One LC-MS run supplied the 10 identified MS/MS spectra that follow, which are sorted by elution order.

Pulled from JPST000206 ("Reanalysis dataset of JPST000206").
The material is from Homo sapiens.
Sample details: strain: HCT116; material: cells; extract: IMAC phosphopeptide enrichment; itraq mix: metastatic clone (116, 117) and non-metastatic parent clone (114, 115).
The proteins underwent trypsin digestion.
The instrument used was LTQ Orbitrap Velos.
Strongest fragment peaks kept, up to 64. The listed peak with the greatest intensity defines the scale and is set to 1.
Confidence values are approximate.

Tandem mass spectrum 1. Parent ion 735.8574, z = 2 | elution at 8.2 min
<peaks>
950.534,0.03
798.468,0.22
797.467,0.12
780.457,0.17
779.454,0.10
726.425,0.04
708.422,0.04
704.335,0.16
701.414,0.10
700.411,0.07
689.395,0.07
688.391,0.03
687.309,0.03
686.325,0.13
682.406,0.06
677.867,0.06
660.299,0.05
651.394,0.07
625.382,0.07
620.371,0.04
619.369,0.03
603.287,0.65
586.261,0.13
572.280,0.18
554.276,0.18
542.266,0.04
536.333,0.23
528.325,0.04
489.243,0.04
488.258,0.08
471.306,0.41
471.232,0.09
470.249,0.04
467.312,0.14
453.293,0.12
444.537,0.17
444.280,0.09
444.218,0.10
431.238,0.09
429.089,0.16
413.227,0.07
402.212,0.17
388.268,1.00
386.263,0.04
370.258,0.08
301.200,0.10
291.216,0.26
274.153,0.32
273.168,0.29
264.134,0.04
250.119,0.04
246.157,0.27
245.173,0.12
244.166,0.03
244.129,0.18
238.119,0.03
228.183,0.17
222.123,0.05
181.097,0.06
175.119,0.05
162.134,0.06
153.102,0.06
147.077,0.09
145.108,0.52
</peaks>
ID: (itraq4)-QASGDTPTT(ph)PK(itraq4)
Posterior probability: 95%
Fragment assignments: {"y2": 388.268, "b5": 603.287, "y3-H3PO4": 471.306, "b1": 273.168, "y1": 291.216, "b6": 704.335, "b6-H2O": 686.325, "b5-NH3": 586.261, "a1": 245.173, "b3": 431.238, "b4-NH3": 471.232, "b4": 488.258, "y2-H2O": 370.258, "b3-H2O": 413.227, "b4-H2O": 470.249, "b6-NH3": 687.309}

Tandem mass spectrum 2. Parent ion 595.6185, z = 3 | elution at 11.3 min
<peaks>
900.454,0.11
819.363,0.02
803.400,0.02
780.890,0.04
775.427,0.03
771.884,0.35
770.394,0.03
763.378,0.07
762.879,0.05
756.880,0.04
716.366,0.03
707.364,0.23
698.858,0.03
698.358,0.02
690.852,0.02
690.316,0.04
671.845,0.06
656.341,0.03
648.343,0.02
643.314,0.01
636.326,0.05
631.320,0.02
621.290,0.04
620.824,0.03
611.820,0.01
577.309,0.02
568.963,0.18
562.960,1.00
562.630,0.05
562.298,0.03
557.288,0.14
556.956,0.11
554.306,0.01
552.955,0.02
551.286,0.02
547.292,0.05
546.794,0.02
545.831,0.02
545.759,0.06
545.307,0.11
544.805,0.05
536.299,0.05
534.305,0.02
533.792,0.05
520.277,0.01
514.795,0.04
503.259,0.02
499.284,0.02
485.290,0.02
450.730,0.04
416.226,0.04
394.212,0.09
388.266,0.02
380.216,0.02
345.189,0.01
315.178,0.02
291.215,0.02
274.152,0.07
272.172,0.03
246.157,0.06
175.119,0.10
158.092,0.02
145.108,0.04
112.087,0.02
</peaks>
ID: (itraq4)-EAASQRPLS(ph)SSASNR
Posterior probability: 98%
Fragment assignments: {"precursor-H3PO4+++": 562.960, "y14-H3PO4++": 707.364, "y9-H3PO4": 900.454, "y1": 175.119, "b6++": 394.212, "b1": 274.152, "y13-H3PO4++": 671.845, "a1": 246.157, "y12-H3PO4++": 636.326, "b9-H3PO4++": 533.792, "b3": 416.226, "y6": 621.290, "intact tag": 145.108, "y7-H3PO4": 690.316, "y9-H3PO4++": 450.730, "b14-H3PO4++": 756.880, "b11-H3PO4++": 620.824, "b12-H3PO4++": 656.341, "b6-NH3": 770.394, "y8-H3PO4": 803.400, "b8++": 499.284, "imm R-NH3": 112.087, "b5": 631.320, "b4": 503.259, "b10-H3PO4++": 577.309, "y1-NH3": 158.092, "b2": 345.189}

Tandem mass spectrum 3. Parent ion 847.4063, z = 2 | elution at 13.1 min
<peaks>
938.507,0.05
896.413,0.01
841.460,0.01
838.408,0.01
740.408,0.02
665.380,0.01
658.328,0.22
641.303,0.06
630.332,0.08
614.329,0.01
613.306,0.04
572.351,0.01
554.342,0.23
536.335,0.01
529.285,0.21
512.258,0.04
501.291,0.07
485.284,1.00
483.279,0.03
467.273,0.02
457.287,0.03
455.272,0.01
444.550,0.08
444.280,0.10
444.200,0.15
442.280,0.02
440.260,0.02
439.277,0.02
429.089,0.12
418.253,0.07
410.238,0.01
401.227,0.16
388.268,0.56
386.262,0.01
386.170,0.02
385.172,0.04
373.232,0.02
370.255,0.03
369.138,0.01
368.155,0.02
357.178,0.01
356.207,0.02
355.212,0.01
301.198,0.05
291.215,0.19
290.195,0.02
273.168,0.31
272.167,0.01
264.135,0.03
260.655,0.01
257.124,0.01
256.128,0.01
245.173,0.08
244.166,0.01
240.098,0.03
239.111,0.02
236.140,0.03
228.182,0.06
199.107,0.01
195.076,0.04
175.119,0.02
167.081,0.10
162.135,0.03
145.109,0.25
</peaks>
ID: (itraq4)-QQQEPTGEPS(ph)PK(itraq4)
Posterior probability: 98%
Fragment assignments: {"y2": 388.268, "b1": 273.168, "intact tag": 145.109, "y4-H3PO4": 554.342, "b4": 658.328, "b3": 529.285, "y1": 291.215, "b2": 401.227, "a1": 245.173, "a4": 630.332, "a3": 501.291, "b4-NH3": 641.303, "y8-H3PO4": 938.507, "b3-NH3": 512.258, "internal-EPTG": 385.172, "y3-H3PO4": 457.287, "y2-H2O": 370.255, "a2": 373.232, "y6-H3PO4": 740.408, "internal-QQE-H2O": 368.155, "internal-QQE": 386.170, "internal-PT": 199.107, "internal-QQ": 257.124, "precursor-H2O++": 838.408, "internal-PTG": 256.128, "y7-H3PO4": 841.460}

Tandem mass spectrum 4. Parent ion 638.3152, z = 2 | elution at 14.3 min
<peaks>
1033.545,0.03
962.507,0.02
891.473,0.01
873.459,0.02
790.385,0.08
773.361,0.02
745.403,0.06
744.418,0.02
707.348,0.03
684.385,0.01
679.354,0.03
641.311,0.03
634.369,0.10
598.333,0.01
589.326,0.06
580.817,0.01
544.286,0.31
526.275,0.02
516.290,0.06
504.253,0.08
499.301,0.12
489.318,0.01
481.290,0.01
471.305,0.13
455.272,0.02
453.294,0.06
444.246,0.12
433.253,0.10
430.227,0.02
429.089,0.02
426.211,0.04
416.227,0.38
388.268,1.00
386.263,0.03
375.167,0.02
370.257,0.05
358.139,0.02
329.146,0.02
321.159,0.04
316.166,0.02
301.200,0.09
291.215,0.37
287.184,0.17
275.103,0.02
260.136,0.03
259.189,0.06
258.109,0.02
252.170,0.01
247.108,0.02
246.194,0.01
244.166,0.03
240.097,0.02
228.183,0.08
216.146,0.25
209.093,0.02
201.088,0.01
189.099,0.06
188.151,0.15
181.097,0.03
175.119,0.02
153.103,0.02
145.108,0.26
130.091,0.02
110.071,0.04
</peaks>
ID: (itraq4)-AAEQYT(ph)PK(itraq4)
Posterior probability: 99%
Fragment assignments: {"y2": 388.268, "b3": 416.227, "y1": 291.215, "b4": 544.286, "intact tag": 145.108, "b1": 216.146, "b2": 287.184, "a1": 188.151, "y3-H3PO4": 471.305, "y4-H3PO4": 634.369, "b6-H3PO4": 790.385, "precursor-H3PO4++": 589.326, "a2": 259.189, "a4": 516.290, "y2-H2O": 370.257, "b5": 707.348, "a5": 679.354, "internal-EQ-H2O": 240.097, "b4-H2O": 526.275, "internal-AEQ": 329.146, "internal-EQ": 258.109, "y7-H3PO4": 962.507, "y6-H3PO4": 891.473, "internal-AE": 201.088}

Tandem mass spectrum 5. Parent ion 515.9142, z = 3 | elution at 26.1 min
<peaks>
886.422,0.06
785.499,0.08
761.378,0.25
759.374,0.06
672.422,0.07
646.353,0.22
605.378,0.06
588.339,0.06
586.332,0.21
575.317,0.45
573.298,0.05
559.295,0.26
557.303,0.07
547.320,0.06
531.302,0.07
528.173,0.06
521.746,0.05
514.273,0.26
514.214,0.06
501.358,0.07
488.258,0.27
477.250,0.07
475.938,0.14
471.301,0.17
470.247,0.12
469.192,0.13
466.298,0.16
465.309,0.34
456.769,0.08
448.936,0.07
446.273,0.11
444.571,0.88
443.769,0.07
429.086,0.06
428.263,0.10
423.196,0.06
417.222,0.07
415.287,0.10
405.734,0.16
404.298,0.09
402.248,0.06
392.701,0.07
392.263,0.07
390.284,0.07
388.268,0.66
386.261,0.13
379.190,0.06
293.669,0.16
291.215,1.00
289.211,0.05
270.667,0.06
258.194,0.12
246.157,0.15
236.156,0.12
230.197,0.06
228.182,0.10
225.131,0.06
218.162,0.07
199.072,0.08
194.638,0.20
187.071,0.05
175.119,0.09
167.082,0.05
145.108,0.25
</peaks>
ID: (itraq4)-LSTEADTDT(ph)PK(itraq4)
Posterior probability: 99%
Fragment assignments: {"y1": 291.215, "y2": 388.268, "b4": 575.317, "intact tag": 145.108, "b6": 761.378, "b5": 646.353, "y4-H3PO4": 586.332, "y2++": 194.638, "y3-H3PO4": 471.301, "y4-H3PO4++": 293.669, "b1": 258.194, "y3-H3PO4++": 236.156, "b3": 446.273, "b3-H2O": 428.263, "b4-H2O": 557.303, "a4": 547.320, "a1": 230.197, "internal-AD": 187.071}

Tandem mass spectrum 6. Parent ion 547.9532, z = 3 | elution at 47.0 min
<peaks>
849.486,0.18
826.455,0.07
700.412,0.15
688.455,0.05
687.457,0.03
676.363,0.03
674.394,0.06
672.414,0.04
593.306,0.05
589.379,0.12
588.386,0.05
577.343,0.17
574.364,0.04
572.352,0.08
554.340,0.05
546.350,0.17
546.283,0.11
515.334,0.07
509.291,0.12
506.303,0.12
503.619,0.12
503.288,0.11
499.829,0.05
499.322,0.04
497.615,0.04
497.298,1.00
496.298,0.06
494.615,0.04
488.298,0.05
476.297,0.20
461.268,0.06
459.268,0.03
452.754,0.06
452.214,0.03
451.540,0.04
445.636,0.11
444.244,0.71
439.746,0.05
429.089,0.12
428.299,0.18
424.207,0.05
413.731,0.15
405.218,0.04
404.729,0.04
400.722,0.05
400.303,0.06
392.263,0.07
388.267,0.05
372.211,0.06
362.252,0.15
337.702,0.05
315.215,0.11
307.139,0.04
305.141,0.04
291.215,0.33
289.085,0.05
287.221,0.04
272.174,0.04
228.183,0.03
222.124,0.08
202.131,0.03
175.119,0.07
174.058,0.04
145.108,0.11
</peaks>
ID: (itraq4)-GLLSGQTS(ph)PTNAK(itraq4)
Posterior probability: 90%
Not ruled out: (itraq4)-GLLSGQT(ph)SPTNAK(itraq4) 5%
Fragment assignments (best match): {"y1": 291.215, "y3": 476.297, "b3": 428.299, "y4": 577.343, "b6": 700.412, "y2": 362.252, "intact tag": 145.108, "b2": 315.215, "b5": 572.352, "b4": 515.334, "a3": 400.303, "y6-H3PO4++": 372.211, "y5": 674.394, "y5++": 337.702, "b5-H2O": 554.340, "a6": 672.414, "a2": 287.221, "y3-NH3": 459.268, "b1": 202.131}

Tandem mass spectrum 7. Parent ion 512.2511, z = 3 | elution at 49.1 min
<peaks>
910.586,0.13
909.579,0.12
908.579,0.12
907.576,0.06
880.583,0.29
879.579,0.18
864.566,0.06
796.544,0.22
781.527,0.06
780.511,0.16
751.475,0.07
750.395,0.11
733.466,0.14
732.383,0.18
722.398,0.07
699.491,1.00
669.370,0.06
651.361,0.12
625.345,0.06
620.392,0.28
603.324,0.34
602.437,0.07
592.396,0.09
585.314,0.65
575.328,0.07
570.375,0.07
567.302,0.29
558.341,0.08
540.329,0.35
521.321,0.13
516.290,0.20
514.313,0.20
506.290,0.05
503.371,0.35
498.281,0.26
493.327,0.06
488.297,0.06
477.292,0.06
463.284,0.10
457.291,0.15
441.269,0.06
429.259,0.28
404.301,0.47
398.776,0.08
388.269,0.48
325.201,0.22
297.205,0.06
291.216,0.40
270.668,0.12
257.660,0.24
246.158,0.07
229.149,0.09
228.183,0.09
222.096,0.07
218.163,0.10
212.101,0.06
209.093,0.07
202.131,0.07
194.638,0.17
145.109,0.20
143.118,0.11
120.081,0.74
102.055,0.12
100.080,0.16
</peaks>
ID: (itraq4)-GLNSSFETS(ph)PK(itraq4)
Posterior probability: 98%
Fragment assignments: {"imm F": 120.081, "b5-H2O": 585.314, "y2": 388.269, "y1": 291.216, "b5": 603.324, "b3": 429.259, "b4-H2O": 498.281, "intact tag": 145.109, "b4": 516.290, "b6-H2O": 732.383, "y2++": 194.638, "y3-H3PO4": 457.291, "imm E": 102.055, "b6": 750.395, "y3-H3PO4++": 229.149, "y4-H3PO4": 558.341, "a5": 575.328, "a6": 722.398, "b1": 202.131, "b2-H2O": 297.205, "a4": 488.297}

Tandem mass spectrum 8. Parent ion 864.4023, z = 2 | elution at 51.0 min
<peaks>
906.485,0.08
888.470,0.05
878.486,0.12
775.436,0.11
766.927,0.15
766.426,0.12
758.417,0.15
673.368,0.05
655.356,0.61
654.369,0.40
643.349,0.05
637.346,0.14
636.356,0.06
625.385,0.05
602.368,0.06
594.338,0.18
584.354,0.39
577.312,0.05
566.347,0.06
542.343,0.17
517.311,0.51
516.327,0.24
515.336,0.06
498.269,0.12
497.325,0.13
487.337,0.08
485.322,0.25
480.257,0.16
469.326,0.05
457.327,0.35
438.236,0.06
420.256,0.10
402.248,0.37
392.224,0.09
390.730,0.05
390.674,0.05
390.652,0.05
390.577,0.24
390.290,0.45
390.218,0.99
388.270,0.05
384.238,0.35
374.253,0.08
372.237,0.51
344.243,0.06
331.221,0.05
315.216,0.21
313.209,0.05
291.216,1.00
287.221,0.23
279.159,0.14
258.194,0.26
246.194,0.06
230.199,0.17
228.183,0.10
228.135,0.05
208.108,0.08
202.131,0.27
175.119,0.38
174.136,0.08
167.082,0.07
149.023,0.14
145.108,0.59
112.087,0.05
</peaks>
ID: (itraq4)-GLSLS(ph)PQS(ph)PPERR
Posterior probability: 98%
Fragment assignments: {"intact tag": 145.108, "y5": 654.369, "b5-H3PO4": 584.354, "y1": 175.119, "b3": 402.248, "b3-H2O": 384.238, "b1": 202.131, "a2": 287.221, "b2": 315.216, "internal-PPER": 480.257, "y5-NH3": 637.346, "b4-H2O": 497.325, "a3": 374.253, "a4": 487.337, "a1": 174.136, "b4": 515.336, "y5-H2O": 636.356, "y2-H2O": 313.209, "y2": 331.221, "imm R-NH3": 112.087}

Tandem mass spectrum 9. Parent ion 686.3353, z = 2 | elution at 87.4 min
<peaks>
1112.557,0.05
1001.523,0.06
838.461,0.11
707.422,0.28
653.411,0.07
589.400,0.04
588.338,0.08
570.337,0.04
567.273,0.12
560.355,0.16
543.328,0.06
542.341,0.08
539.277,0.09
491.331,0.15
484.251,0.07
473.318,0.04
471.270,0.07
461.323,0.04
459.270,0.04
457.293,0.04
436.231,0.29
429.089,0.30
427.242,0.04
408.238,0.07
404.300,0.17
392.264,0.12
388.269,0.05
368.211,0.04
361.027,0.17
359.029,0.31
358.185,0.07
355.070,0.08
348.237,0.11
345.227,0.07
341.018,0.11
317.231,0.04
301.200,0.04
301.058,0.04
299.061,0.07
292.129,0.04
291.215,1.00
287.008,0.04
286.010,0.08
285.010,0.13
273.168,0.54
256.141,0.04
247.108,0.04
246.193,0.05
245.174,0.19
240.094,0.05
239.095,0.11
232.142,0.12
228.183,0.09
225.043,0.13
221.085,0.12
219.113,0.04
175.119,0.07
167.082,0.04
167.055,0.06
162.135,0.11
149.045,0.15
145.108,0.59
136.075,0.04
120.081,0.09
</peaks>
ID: (itraq4)-QYMFS(ph)SLK(itraq4)
Posterior probability: 95%
Fragment assignments: {"y1": 291.215, "intact tag": 145.108, "b1": 273.168, "b2": 436.231, "y5-H3PO4": 707.422, "a1": 245.174, "y2": 404.300, "y4-H3PO4": 560.355, "y3": 491.331, "b3": 567.273, "y6-H3PO4": 838.461, "imm F": 120.081, "a3": 539.277, "a2": 408.238, "y7-H3PO4": 1001.523, "imm Y": 136.075, "y3-H2O": 473.318}

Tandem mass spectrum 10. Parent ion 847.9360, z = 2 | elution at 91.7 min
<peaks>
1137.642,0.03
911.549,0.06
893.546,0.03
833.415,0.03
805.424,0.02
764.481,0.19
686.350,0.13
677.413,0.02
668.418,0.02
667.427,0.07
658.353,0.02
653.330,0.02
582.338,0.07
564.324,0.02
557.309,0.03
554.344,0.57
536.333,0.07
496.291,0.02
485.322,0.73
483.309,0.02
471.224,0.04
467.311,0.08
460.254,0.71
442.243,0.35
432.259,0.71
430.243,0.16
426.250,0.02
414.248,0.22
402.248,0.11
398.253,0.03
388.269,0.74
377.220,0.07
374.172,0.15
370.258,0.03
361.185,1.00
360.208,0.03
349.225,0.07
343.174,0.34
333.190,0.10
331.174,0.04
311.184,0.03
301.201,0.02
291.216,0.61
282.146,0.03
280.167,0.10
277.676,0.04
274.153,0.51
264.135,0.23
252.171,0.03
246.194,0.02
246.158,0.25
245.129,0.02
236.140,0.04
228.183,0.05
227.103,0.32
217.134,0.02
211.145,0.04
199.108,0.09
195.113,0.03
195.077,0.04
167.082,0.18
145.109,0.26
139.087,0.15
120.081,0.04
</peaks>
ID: (itraq4)-ESVPEFPLS(ph)PPK(itraq4)
Posterior probability: 99%
Fragment assignments: {"b2": 361.185, "y2": 388.269, "y3": 485.322, "a3": 432.259, "b3": 460.254, "y1": 291.216, "y4-H3PO4": 554.344, "b1": 274.153, "b3-H2O": 442.243, "b2-H2O": 343.174, "internal-PE": 227.103, "intact tag": 145.109, "a1": 246.158, "y6-H3PO4": 764.481, "internal-PEF": 374.172, "b5": 686.350, "a2": 333.190, "internal-PE-CO": 199.108, "y3-H2O": 467.311, "y5-H3PO4": 667.427, "y7-H3PO4": 911.549, "internal-PL": 211.145, "imm F": 120.081, "internal-PEFP": 471.224, "b4": 557.309, "y9-H3PO4": 1137.642, "y2-H2O": 370.258, "b6": 833.415, "internal-PP": 195.113, "internal-FP-CO": 217.134, "a5": 658.353, "internal-FP": 245.129, "a6": 805.424}